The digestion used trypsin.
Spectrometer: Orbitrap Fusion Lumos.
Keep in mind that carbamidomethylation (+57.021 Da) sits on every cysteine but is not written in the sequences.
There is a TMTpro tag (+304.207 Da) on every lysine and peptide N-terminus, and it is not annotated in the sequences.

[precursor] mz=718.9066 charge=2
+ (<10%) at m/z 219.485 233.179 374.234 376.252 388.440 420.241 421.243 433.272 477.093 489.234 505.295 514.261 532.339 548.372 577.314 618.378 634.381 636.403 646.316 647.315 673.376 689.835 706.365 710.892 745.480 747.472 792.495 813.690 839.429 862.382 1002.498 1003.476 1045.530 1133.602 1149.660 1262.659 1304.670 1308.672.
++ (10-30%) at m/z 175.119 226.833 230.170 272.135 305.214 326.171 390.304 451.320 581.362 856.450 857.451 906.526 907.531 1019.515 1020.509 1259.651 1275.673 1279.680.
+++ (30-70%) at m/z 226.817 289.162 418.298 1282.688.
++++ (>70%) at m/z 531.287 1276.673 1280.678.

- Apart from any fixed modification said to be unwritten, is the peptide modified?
  No, nothing to report.

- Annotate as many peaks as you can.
  y1 175.12, y2-NH3 272.14, y2 289.16, tag ion 305.21, int(PLD) 326.17, a1 390.30, b1 418.30, int(YPLD) 489.23, y4-NH3 514.26, y4 531.29, b2 581.36, y5 646.32, y7-NH3 839.43, y7 856.45, b5 906.53, y8-NH3 1002.50, y8 1019.52

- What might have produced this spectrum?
  IYPLDLENR (firm, 99%)

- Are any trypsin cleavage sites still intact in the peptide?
  It has none.

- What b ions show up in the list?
  b1, b2 and b5.